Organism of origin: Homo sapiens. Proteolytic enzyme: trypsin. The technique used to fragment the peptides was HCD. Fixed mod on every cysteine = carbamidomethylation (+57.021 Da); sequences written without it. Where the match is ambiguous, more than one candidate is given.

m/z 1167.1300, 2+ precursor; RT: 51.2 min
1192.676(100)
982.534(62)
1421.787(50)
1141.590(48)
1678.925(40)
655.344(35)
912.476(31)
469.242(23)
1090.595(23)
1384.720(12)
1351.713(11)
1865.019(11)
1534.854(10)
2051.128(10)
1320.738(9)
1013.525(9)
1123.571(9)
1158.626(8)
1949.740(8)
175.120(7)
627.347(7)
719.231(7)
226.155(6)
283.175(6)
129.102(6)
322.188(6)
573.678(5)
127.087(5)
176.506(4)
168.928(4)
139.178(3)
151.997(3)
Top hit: GPKGESVGSITQPLPSSYLIFR
Confidence: highly likely
Also possible: n/a
Mods: none
Elemental formula: C106H169N27O32
Share of listed intensity explained: 85%
Cleavages seen: 10 of 21
Precursor neutral mass: 2332.245 Da
Fragment annotation: 127.087 a_2, 175.120 y_1, 226.155 int PK, 283.175 b_3, 322.188 y_2, 469.242 b_5, 627.347 a_7, 655.344 b_7, 912.476 b_10, 982.534 y_8, 1013.525 b_11, 1123.571 b_12-H2O, 1141.590 b_12, 1158.626 parent-NH3^2+, 1192.676 y_10, 1320.738 y_11, 1351.713 b_14, 1421.787 y_12, 1534.854 y_13, 1678.925 y_15, 1865.019 y_17